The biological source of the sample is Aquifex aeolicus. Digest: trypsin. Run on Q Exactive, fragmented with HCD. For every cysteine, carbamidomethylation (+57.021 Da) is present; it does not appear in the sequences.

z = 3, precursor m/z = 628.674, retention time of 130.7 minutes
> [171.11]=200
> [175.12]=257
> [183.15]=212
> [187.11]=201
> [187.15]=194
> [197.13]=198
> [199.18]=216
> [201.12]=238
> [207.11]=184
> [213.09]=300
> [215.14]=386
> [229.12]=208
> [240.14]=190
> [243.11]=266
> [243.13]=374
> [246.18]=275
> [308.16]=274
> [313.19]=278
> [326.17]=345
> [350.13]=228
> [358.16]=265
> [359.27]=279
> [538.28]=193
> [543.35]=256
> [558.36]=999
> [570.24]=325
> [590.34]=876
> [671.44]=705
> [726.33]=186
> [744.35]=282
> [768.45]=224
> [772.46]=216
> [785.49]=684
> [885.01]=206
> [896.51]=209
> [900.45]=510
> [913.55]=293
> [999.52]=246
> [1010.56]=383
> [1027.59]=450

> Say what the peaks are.
GI internal 171.11
TL-28 internal 187.15
TL-18 internal 197.13
b2-18 213.09
TL internal 215.14
NQ internal 243.11
LE internal 243.13
y2 246.18
LAQ internal 313.19
b3-18 326.17
LED internal 358.16
y3 359.27
y5 558.36
b5-18 570.24
y6 671.44
b7-18 726.33
b7 744.35
y7-17 768.45
y7 785.49
y8 913.55
y9-17 1010.56
y9 1027.59

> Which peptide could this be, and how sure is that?
1. ETLEDVGINQNLAQLVK (confidence 99%)

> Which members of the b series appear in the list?
b7.

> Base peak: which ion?
m/z 558.36 is assigned as y5, that is, the last 5 residues (AQLVK), charge 1+.

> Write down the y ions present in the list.
y2, y3, y5, y6, y7, y8 and y9.